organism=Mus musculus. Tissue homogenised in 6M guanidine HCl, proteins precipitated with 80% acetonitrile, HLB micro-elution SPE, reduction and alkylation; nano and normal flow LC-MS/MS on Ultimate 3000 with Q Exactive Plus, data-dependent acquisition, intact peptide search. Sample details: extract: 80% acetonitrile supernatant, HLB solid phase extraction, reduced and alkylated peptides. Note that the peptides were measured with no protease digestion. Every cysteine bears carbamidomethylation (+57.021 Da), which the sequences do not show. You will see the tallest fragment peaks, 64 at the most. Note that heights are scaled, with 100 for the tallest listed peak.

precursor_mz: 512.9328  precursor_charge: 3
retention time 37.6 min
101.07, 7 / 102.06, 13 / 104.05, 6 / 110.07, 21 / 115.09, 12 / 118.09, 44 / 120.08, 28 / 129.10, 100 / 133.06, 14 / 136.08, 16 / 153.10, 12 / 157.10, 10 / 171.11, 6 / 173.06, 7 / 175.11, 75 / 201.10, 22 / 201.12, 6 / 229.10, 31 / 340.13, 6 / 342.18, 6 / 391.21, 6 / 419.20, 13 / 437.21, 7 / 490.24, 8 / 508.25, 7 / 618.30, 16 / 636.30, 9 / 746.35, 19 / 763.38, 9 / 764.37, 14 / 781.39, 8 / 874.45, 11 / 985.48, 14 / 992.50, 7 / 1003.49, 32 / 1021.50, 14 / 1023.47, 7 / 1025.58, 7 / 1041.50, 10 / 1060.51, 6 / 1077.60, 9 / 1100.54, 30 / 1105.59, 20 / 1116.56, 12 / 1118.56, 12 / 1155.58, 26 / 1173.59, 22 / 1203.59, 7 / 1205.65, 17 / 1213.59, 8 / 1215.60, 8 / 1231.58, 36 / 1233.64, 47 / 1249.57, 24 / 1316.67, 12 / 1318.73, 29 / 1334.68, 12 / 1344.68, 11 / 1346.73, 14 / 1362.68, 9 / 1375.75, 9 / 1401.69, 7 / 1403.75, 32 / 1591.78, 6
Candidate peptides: {"EGIHAQQKEPMIGV": 0.99}
Mods: none; Share of listed intensity explained: 41%; Cleavages seen: 8 of 13; Taxon: Bos taurus; Precursor neutral mass: 1535.777 Da
Peak identities:
175.11	y(2)
118.09	y(1)
1231.58	b(11)-H2O
1003.49	b(9)-H2O
1100.54	b(10)-H2O
110.07	immonium H
746.35	b(7)-H2O
618.30	b(6)-H2O
764.37	b(7)
1021.50	b(9)
419.20	b(4)-H2O
102.06	a(1)
1334.68	a(12)
1118.56	b(10)
1344.68	b(12)-H2O
874.45	b(8)-H2O
157.10	y(2)-H2O
1362.68	b(12)
636.30	b(6)
490.24	b(5)-H2O
101.07	immonium Q
1401.69	b(13)-H2O
508.25	b(5)
437.21	b(4)
342.18	int PMI
104.05	immonium M